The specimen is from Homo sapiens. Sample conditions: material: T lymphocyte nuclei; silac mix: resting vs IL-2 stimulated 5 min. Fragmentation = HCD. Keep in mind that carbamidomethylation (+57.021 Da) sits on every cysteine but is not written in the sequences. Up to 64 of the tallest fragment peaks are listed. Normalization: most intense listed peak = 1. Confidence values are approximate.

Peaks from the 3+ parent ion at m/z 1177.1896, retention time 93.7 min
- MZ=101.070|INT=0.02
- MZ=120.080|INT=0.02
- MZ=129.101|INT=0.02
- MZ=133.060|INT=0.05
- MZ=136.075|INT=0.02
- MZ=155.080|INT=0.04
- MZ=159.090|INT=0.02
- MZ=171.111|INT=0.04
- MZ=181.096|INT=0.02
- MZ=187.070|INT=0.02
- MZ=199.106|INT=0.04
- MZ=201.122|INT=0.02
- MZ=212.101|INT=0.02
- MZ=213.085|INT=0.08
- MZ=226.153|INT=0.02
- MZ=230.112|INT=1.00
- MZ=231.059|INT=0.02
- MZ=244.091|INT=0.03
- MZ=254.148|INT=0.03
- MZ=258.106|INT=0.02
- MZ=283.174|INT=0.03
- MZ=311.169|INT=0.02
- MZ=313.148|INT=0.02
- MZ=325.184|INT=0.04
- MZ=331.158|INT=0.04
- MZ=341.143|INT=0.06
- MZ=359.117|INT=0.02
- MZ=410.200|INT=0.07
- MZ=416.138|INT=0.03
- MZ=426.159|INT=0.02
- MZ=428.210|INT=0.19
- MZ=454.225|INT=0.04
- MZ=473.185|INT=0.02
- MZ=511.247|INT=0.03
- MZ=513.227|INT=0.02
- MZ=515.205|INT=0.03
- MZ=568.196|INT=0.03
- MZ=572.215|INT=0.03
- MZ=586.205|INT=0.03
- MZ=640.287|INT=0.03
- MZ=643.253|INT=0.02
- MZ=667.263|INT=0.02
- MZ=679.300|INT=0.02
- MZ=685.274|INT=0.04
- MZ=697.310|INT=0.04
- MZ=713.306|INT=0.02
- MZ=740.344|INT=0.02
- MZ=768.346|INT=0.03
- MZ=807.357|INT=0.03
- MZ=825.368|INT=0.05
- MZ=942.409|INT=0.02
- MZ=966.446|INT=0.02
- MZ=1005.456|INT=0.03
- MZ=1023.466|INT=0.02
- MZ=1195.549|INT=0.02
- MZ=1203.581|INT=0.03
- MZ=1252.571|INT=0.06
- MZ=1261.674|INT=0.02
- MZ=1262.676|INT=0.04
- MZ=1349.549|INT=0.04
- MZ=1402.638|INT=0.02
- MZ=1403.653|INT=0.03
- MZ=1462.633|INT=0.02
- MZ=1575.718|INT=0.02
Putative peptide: DDQGSTVGN[+0.9840]GDQHPLGLDEDLLGPGVAEGEGAPTPN - 75%; alternatively DDQGSTVGNGDQ[+0.9840]HPLGLDEDLLGPGVAEGEGAPTPN - 10%; alternatively DDQGSTVGNGDQHPLGLDEDLLGPGVAEGEGAPTPN selected as M+1 - 5%
Protein's organism: Homo sapiens
Measured neutral mass: 3528.547 Da
Peak labels (best match): 101.070 (immonium Q), 133.060 (y1), 155.080 (int(GP)), 171.111 (int(LG)), 181.096 (int(PT-H2O)), 187.070 (int(EG)), 199.106 (int(PT)), 201.122 (int(TV)), 212.101 (y2-H2O), 213.085 (y2-NH3), 230.112 (y2), 231.059 (b2), 244.091 (int(DQ)), 254.148 (int(PGV)), 258.106 (int(AEG)), 311.169 (int(GPGV)), 313.148 (y3-H2O), 325.184 (int(LGPG)), 331.158 (y3), 359.117 (b3), 410.200 (y4-H2O), 416.138 (b4), 428.210 (y4), 454.225 (int(PGVAE)), 473.185 (int(LDED)), 511.247 (int(PGVAEG)), 586.205 (b6-H2O), 685.274 (b7-H2O), 942.409 (y10), 1023.466 (y11-H2O), 1195.549 (y13), 1252.571 (y14)